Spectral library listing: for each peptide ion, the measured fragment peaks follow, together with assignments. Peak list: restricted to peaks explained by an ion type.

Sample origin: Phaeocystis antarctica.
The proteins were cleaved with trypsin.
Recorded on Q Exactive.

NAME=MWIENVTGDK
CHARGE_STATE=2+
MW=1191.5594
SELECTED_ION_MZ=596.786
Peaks
86.097 100.0 imm(L/I)
290.131 54.2 a2
104.053 42.6 imm(M)
129.102 25.1 y1-H2O
84.081 22.9 imm(K-NH3)
159.091 20.8 imm(W)
318.125 19.7 b2
875.444 18.8 y8
147.112 18.0 y1
84.045 17.1 imm(E-H2O)
102.055 14.5 imm(E)
420.207 12.8 y4
762.358 12.7 y7
201.122 5.5 int VT
633.319 4.7 y6
319.160 4.0 y3
130.086 3.9 y1-NH3
173.127 3.8 int VT-CO
159.077 3.5 int TG
1061.522 3.4 y9
ID confidence: 0.99

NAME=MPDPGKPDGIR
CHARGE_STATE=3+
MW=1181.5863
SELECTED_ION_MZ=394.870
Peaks
104.053 100.0 imm(M)
557.304 72.9 y5
420.240 64.2 y8++
345.224 42.3 y3
213.087 32.4 int PD
84.081 29.8 imm(K-NH3)
86.097 28.3 imm(L/I)
186.124 27.1 int GK
185.092 26.9 int PD-CO
283.176 23.8 int PGK
175.119 16.7 y1
839.473 15.3 y8
742.419 15.0 y7
279.156 11.7 y5++
155.081 8.8 int PG
460.251 8.4 y4
351.190 5.1 y10+++
685.395 4.5 y6
270.109 4.4 int DPG
477.753 4.4 y9++
343.202 4.3 y6++
344.128 3.8 b3
127.086 3.7 int PG-CO
495.255 3.7 int PDPGK
201.106 3.4 a2
280.496 2.9 y8+++
280.830 2.9 y8+++ isotope
371.713 2.9 y7++
158.092 2.3 y1-NH3
540.274 2.1 y5-NH3
229.099 1.5 b2
469.245 1.3 y9-NH3++
ID confidence: 0.99

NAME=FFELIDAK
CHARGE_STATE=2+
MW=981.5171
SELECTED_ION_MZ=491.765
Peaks
120.081 100.0 imm(F)
86.097 42.0 imm(L/I)
267.148 20.2 a2
129.102 15.0 y1-H2O
218.149 11.9 y2
84.081 8.8 imm(K-NH3)
147.112 8.2 y1
333.175 7.3 y3
102.055 5.1 imm(E)
84.045 4.8 imm(E-H2O)
130.086 4.8 y1-NH3
688.383 4.7 y6
215.139 4.3 int EL-CO
295.143 3.9 b2
277.117 3.9 int FE
243.133 3.6 int EL
446.259 3.4 y4
229.118 2.9 int ID
559.343 2.6 y5
835.452 2.2 y7
201.123 2.1 y2-NH3
670.379 2.0 y6-H2O
249.124 1.8 int FE-CO
200.140 1.1 y2-H2O
ID confidence: 0.99

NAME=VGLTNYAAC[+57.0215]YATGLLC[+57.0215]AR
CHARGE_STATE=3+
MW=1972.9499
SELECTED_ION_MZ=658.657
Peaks
136.075 100.0 imm(Y)
689.377 65.3 y6
519.271 44.9 y4
175.118 42.0 y1
861.458 29.8 y8
406.186 24.8 y3
632.353 24.6 y5
197.128 19.3 int LT-H2O
157.097 18.8 b2
155.081 18.8 int AT-H2O
215.138 16.9 int LT
843.446 15.8 y8-H2O
143.117 13.5 int GL-CO
143.081 12.3 int AA
171.112 12.3 int GL
173.092 12.1 int AT
187.143 11.6 int LT-CO
1024.518 11.2 y9
1006.511 10.6 y9-H2O
159.076 10.6 int TG
246.155 10.1 y2
ID confidence: 0.99